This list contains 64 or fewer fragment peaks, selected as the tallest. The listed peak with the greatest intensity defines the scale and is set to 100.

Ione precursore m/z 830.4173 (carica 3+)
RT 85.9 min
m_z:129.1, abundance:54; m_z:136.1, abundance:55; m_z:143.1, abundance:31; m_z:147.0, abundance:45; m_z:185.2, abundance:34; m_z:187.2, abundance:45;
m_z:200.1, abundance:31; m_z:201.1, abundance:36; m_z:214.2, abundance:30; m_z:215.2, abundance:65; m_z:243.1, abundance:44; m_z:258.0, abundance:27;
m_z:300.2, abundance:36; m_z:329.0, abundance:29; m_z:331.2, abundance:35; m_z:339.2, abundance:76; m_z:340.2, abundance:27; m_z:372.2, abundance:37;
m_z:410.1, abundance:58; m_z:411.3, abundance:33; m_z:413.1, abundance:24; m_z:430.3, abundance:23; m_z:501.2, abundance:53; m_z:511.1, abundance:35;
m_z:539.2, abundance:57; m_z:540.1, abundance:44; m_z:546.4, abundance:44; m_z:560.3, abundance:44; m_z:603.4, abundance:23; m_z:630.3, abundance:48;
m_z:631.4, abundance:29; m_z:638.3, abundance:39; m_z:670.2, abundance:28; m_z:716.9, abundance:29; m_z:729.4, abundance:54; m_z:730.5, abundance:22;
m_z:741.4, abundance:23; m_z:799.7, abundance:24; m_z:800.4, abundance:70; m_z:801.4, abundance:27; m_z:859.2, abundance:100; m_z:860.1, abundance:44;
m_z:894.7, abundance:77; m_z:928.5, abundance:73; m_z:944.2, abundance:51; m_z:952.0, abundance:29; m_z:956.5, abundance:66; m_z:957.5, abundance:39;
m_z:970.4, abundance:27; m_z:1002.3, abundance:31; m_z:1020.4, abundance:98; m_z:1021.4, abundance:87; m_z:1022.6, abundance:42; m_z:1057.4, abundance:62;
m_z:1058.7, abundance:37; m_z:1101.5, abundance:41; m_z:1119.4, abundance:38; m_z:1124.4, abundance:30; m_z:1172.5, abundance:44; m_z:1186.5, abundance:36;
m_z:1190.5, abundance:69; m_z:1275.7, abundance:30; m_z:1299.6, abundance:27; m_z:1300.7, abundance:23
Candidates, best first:
#1 ELMDNM(+15.99)RNVALEEQAVEAVLAK 75%
#2 ELM(+15.99)DNMRNVALEEQAVEAVLAK 20%
Positional isomers that this scan does not fully resolve.
Precursor neutral mass: 2488.230 Da
Peak assignments for the leading candidate: b8 at 1020.4, y9 at 928.5, y8 at 800.4, b10 at 1190.5, y10 at 1057.4, y1-H2O at 129.1, y7 at 729.4, y5 at 501.2, y17^2+ at 944.2, y6 at 630.3, y1 at 147.0, b2 at 243.1, b9^2+ at 560.3, b9 at 1119.4, y19^2+ at 1058.7, y11 at 1186.5, y3 at 331.2, b8-H2O at 1002.3, y20^2+ at 1124.4, b12^2+ at 716.9, y12 at 1299.6, y8 isotope at 801.4, y4 at 430.3, y12 isotope at 1300.7, b5 at 603.4, y7 isotope at 730.5

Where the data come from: Protease for the digest: trypsin. Spectra from Orbitrap Fusion, fragmentation method HCD. Expect fragment mass errors of up to 0.5 m/z.